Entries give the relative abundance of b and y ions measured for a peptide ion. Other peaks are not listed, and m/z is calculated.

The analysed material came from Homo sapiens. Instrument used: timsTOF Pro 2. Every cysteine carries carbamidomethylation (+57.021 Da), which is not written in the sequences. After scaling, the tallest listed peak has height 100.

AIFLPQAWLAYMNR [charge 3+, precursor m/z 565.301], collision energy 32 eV
332.197: 94 = b3
420.202: 100 = y3
583.266: 46 = y4
654.303: 78 = y5
767.387: 97 = y6
1024.503: 48 = y8

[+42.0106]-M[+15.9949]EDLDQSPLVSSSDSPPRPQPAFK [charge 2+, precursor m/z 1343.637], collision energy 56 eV
662.234: 100 = b5
687.382: 14 = y6
877.324: 45 = b7
940.536: 89 = y8
1124.621: 14 = y10
1186.530: 68 = b10

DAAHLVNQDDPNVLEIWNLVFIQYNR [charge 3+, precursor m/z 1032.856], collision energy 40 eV
395.167: 7 = b4
452.225: 41 = y3
580.284: 94 = y4
607.320: 46 = b6
676.859: 54 = y10^2
693.368: 49 = y5
695.323: 65 = b13^2
751.865: 61 = b14^2
816.387: 52 = b15^2
840.436: 73 = y6
854.464: 65 = y13^2
872.929: 76 = b16^2
939.505: 54 = y7
965.968: 75 = b17^2
1009.547: 34 = y16^2
1022.990: 71 = b18^2
1052.589: 52 = y8
1079.475: 38 = b10
1079.532: 42 = b19^2
1129.066: 100 = b20^2
1166.632: 60 = y9
1202.600: 31 = b21^2
1259.142: 84 = b22^2

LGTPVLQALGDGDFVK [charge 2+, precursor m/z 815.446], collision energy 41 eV
246.181: 53 = y2
272.160: 46 = b3
468.282: 24 = b5
565.298: 40 = y5
581.366: 30 = b6
680.325: 30 = y6
709.424: 26 = b7
737.346: 77 = y7
780.461: 27 = b8
850.430: 64 = y8
893.545: 30 = b9
921.468: 30 = y9
950.567: 19 = b10
1049.526: 77 = y10
1162.610: 100 = y11
1261.679: 38 = y12
1358.731: 20 = y13

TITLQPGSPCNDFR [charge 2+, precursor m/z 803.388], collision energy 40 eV
316.187: 31 = b3
322.187: 25 = y2
429.271: 27 = b4
437.214: 25 = y3
551.257: 23 = y4
557.329: 59 = b5
654.382: 17 = b6
711.288: 23 = y5
711.404: 17 = b7
798.436: 13 = b8
808.341: 21 = y6
895.373: 14 = y7
952.394: 3 = y8
1049.447: 100 = y9
1177.505: 33 = y10
1290.590: 15 = y11

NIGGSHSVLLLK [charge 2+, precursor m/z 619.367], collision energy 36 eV
228.134: 20 = b2
260.197: 37 = y2
373.281: 15 = y3
429.209: 29 = b5
486.365: 19 = y4
566.268: 34 = b6
585.433: 21 = y5
653.300: 31 = b7
672.465: 32 = y6
752.369: 32 = b8
809.524: 13 = y7
865.453: 30 = b9
896.556: 21 = y8
953.578: 21 = y9
978.537: 31 = b10
1010.599: 100 = y10
1091.621: 8 = b11
1123.683: 31 = y11

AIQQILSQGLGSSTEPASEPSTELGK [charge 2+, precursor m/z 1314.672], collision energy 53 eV
317.218: 94 = y3
731.393: 51 = y7
1115.558: 76 = y11
1513.786: 100 = b15
1576.734: 15 = y16